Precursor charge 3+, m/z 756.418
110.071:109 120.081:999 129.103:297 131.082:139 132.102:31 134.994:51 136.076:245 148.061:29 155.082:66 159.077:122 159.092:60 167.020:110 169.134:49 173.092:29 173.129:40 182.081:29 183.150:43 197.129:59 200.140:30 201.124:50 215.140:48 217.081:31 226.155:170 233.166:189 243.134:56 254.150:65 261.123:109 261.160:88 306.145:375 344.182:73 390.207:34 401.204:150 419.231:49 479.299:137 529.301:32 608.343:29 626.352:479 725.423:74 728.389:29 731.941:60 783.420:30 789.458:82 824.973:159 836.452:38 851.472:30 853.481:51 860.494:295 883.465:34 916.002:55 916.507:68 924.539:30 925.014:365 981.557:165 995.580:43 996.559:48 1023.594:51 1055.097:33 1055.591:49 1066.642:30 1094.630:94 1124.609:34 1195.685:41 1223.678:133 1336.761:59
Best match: SAFLEAADNLRLIQVPKGPVE [very high, 99%]
Molecular formula: C102H167N27O31
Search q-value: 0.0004
Protein: Multifunctional methyltransferase subunit TRM112-like protein (TRMT112, Q9UI30)
Position in protein: 52-72
Protein's organism: Homo sapiens
Precursor neutral mass: 2266.232 Da
Peak identities:
120.08 → immonium F
131.08 → a2
148.06 → y1
155.08 → internal GP
159.08 → b2
169.13 → internal VP-CO
197.13 → internal VP
215.14 → internal LE-CO
226.16 → internal PK
233.17 → internal FL-CO
243.13 → internal LE
254.15 → internal GPV
261.16 → internal FL
306.15 → b3
344.18 → y3
390.21 → internal FLE
401.20 → y4
419.23 → b4
479.30 → internal PKGPV
529.30 → y5
608.34 → y6-H2O
626.35 → y6
725.42 → y7
731.94 → y13²⁺
789.46 → y14²⁺
824.97 → y15²⁺
836.45 → y8-NH3
853.48 → y8
860.49 → y16²⁺
916.00 → y17-H2O²⁺
916.51 → y17-NH3²⁺
925.01 → y17²⁺
981.56 → y18²⁺
1055.10 → y19²⁺
1055.59 → y19²⁺ M+1

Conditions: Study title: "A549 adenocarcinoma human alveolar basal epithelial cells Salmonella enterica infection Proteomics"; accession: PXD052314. Species listed for the study: Escherichia coli and Homo sapiens. Sample details: strain: A549; material: cells. The samples were not digested with a protease. Spectra were acquired by HCD fragmentation; the instrument was Orbitrap Exploris 480.